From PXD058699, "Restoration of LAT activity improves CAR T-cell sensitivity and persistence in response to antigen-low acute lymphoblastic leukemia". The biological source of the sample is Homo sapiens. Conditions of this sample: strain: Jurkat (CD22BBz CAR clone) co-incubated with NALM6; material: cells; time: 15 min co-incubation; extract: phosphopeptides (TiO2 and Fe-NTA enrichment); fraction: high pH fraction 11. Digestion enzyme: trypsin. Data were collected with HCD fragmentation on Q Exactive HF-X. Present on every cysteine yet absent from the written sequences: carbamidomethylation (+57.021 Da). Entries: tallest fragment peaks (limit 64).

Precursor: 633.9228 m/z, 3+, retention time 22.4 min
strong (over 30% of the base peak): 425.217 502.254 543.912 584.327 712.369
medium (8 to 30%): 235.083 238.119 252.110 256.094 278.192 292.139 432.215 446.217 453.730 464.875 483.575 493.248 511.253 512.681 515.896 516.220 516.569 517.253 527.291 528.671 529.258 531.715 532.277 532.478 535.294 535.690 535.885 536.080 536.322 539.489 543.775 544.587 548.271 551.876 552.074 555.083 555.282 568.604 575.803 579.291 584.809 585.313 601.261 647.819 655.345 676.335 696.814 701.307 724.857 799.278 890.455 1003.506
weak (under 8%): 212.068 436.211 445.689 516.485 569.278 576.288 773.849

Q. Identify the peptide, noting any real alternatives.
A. GDT[Phospho]PGHAT[Phospho]PGHGGATSSAR[Label:13C(6)]
How sure: almost certain
Competing matches: n/a

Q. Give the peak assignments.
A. y8 712.369 | y11^2 502.254 | y9^2 425.217 | y7 655.345 | y16-H3PO4^2 724.857 | precursor-H3PO4^3 601.261 | y11 1003.506 | b8-H3PO4 799.278 | y13-H3PO4^2 579.291 | internal PGH 292.139 | y5 527.291 | b3-H3PO4 256.094 | y11-H2O^2 493.248 | internal GHG 252.110 | y12-H3PO4^2 543.775 | y14-H3PO4^2 647.819 | y15-H3PO4^2 676.335 | y14^2 696.814 | y10^2 453.730 | y16^2 773.849

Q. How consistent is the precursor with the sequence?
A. Compared with the calculated m/z (633.9208), the error amounts to +3.2 ppm.

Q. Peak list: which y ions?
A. y5, y7, y8, y9, y10, y11, y14 and y16.

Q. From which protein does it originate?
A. Splicing factor 3B subunit 1 (SF3B1, O75533), residues 271 to 289.

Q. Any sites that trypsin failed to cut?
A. It has none.